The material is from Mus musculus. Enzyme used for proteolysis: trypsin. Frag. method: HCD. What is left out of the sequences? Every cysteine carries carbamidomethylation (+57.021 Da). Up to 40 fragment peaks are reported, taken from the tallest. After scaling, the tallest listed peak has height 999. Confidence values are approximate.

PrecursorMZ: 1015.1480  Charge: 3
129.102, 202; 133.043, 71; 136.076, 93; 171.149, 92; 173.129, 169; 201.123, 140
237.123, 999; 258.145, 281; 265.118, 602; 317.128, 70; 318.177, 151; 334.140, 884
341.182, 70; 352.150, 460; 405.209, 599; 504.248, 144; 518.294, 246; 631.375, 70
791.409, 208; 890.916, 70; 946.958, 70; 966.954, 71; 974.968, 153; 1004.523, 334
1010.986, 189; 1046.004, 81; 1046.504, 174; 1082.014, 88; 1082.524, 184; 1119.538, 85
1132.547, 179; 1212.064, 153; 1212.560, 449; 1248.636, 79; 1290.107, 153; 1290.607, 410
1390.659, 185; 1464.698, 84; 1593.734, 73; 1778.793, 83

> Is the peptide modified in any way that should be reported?
Modifications to report: none.

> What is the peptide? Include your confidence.
TYSIGVCTAAAGLGQEGCKDGGVCLLSGNK - 0.99

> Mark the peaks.
- y1-H2O, 129.10
- Imm-C(cam), 133.04
- Imm-Y, 136.08
- internal-SI-CO, 173.13
- internal-SI, 201.12
- a2, 237.12
- internal-SIG, 258.15
- b2, 265.12
- internal-GVC, 317.13
- y3, 318.18
- b3-H2O, 334.14
- b3, 352.15
- y4, 405.21
- b5-H2O, 504.25
- y5, 518.29
- y6, 631.38
- y7, 791.41
- y19++, 974.97
- y10, 1004.52
- y21++, 1046.00
- y21++ isotope, 1046.50
- y11, 1119.54
- y24++, 1212.06
- y26++, 1290.11
- y26++ isotope, 1290.61
- y13-NH3, 1390.66
- y14, 1464.70
- y15, 1593.73

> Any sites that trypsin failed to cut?
n = 1; after K19.

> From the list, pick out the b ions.
b2 and b3.

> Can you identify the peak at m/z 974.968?
At m/z 974.968: y19++, corresponding to the last 19 residues (GLGQEGCKDGGVCLLSGNK), charge 2+.

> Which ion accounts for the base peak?
Identity of m/z 237.123: a2 - the first 2 residues (TY), charge 1+, minus CO.